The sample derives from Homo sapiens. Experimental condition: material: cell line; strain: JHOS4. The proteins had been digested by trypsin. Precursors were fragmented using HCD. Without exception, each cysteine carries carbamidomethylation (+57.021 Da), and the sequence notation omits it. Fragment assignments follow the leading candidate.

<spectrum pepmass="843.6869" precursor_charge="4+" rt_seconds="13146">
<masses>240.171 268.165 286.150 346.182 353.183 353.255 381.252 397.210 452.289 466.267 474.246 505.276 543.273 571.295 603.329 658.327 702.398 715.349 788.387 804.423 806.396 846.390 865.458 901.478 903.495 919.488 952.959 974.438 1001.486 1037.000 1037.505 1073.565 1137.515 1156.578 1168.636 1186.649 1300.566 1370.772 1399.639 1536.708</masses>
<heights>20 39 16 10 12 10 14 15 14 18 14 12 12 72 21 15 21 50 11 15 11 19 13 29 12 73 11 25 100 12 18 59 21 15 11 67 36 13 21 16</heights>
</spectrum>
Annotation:
- y4, 346.182
- y6, 474.246
- y7, 571.295
- y7^2, 286.150
- y8, 658.327
- y9, 715.349
- y10, 846.390
- y12, 974.438
- y13, 1137.515
- y14, 1300.566
- y15, 1399.639
- y16, 1536.708
- y20^2, 952.959
- y21^2, 1001.486
- y22^2, 1037.000
- b3, 268.165
- b4, 397.210
- b9, 806.396
- b10, 919.488
- b12, 1073.565
- b13, 1186.649
- b15, 1370.772
- b9-H2O, 788.387
- b10-H2O, 901.478
- b13-H2O, 1168.636
- a3, 240.171
- int. APPS, 353.183
- int. IPGL, 381.252
- int. PGLLA, 452.289
- int. PPSAL, 466.267
- int. PPSALH, 603.329
- y22^2 isotope, 1037.505
Top candidate: LGPEPAGPSIPGLLAPPSALHVYYGAMGSPGAGGGR
Probability correct: 99%
Elemental formula: C152H235N41O44S; Monoisotopic mass: 3370.7132 Da; Error: +1.6 ppm; Matched intensity: 89%; Source protein: Transcription factor SOX-17 (SOX17, Q9H6I2); Precursor neutral mass: 3370.718 Da